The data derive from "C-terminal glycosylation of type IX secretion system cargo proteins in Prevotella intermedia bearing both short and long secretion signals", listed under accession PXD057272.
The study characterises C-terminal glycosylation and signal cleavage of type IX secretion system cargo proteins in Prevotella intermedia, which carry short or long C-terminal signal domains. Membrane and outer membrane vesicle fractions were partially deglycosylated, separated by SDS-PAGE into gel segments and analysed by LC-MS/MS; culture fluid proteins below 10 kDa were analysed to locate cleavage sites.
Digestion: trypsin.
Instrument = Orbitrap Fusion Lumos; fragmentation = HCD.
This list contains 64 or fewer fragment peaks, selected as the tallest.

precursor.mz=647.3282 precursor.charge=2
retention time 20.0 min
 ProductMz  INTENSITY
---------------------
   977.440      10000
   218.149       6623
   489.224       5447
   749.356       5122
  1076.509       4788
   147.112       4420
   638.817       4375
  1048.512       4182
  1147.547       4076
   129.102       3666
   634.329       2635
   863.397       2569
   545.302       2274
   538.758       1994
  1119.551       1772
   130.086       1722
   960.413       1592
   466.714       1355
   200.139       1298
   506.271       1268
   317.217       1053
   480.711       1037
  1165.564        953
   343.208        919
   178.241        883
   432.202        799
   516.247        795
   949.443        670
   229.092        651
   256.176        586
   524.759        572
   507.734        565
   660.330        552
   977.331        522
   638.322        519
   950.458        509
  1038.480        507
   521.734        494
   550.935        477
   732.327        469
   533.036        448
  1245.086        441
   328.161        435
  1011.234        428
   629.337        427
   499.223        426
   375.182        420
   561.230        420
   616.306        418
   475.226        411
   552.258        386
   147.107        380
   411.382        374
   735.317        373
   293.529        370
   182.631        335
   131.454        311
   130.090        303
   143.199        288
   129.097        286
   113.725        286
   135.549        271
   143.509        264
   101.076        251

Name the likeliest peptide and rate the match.
RVSYQDNNVAK, firm, 99%

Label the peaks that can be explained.
y1: 147.112
y2: 218.149
y3: 317.217
y5: 545.302
y6: 660.330
y9: 1038.480
b2: 256.176
b3: 343.208
b4: 506.271
b5: 634.329
b6: 749.356
b6 2+: 375.182
b7: 863.397
b7 2+: 432.202
b8: 977.440
b8 2+: 489.224
b9: 1076.509
b9 2+: 538.758
b10: 1147.547
y1-H2O: 129.102
y1-NH3: 130.086
y2-H2O: 200.139
b6-NH3: 732.327
b8-NH3: 960.413
b8-NH3 2+: 480.711
a8: 949.443
a9: 1048.512
a10: 1119.551
precursor-H2O 2+: 638.322
precursor-NH3 2+: 638.817
NN internal: 229.092
NNV internal: 328.161